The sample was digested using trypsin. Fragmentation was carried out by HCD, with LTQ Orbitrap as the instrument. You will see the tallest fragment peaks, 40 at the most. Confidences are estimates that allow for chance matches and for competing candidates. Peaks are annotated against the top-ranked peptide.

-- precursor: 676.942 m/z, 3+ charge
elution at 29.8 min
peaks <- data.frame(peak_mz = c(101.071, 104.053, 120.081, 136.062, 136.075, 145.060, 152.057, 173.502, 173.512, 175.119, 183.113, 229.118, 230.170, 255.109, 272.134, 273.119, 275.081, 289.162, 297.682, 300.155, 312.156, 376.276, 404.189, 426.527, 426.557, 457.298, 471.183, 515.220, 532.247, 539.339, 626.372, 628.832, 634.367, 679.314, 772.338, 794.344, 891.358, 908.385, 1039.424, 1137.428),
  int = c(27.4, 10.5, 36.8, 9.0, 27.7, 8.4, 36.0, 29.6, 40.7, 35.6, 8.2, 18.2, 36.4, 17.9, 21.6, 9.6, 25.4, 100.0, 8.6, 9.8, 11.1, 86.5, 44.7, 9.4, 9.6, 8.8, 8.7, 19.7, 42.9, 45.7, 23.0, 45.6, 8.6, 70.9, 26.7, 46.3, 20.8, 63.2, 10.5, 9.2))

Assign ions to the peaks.
ion	m/z
y1 +R	175.119
y2 +N	289.162
y3 +D	404.189
y4 +Q	532.247
y5 +F	679.314
y6 +D	794.344
y7 +N	908.385
y8 +M	1039.424
b4	273.119
y2-NH3	272.134
y4-NH3	515.220
y7-NH3	891.358
b4-H2O	255.109
b6-H2O	471.183
a2	101.071
int(GS)	145.060
int(NC[+57.0215])	275.081
immonium M	104.053
immonium F	120.081

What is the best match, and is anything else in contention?
GAGSSEINC[+57.0215]NMNDFQDNR (99%)

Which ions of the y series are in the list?
y1, y2, y3, y4, y5, y6, y7 and y8.

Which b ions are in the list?
b4.

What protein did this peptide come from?
Intermembrane lipid transfer protein VPS13D (VPS13D, Q5THJ4), residues 3568 to 3585.

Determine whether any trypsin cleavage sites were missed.
It has none.